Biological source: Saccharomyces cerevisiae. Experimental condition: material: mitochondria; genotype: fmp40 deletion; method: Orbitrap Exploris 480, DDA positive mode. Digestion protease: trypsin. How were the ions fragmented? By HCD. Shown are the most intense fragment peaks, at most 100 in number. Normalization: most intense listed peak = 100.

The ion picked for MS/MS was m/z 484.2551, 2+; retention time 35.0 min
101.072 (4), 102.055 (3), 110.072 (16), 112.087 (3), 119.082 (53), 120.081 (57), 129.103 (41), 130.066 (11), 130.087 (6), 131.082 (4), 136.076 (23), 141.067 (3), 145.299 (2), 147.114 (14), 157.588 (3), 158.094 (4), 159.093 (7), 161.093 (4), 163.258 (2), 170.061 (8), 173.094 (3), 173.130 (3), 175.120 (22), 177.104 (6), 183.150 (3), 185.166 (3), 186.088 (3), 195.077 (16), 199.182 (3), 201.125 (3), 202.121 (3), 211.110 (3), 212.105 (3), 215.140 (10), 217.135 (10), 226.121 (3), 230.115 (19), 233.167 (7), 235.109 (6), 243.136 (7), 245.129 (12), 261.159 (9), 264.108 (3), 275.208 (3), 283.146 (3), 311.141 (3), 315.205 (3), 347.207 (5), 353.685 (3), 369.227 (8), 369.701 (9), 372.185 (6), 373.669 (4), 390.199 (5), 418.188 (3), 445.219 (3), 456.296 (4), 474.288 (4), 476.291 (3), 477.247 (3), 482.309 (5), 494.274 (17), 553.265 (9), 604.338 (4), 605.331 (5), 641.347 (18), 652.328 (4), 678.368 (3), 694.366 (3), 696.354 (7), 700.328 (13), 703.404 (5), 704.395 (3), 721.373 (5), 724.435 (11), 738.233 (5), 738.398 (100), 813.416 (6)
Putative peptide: TQPFFTAR - secure
Theoretical neutral mass: 966.4923 Da | Precursor mass error: +3.4 ppm | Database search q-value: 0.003 | Protein: Non-selective voltage-gated ion channel 1 (POR1, P04840) | Protein positions: 117-124 | Species: Saccharomyces cerevisiae | Precursor neutral mass: 966.496 Da | Cleavage: one end was not made by the enzyme | Order taken from the database: T1-Q2, T6-A7
Peak identities: 101.072 (imm. Q) | 112.087 (imm. R-NH3) | 120.081 (imm. F) | 158.094 (y1-NH3) | 175.120 (y1) | 202.121 (a2) | 212.105 (b2-H2O) | 230.115 (b2) | 347.207 (y3) | 369.701 (y6++) | 477.247 (y4-NH3) | 494.274 (y4) | 641.347 (y5) | 721.373 (y6-NH3) | 738.398 (y6)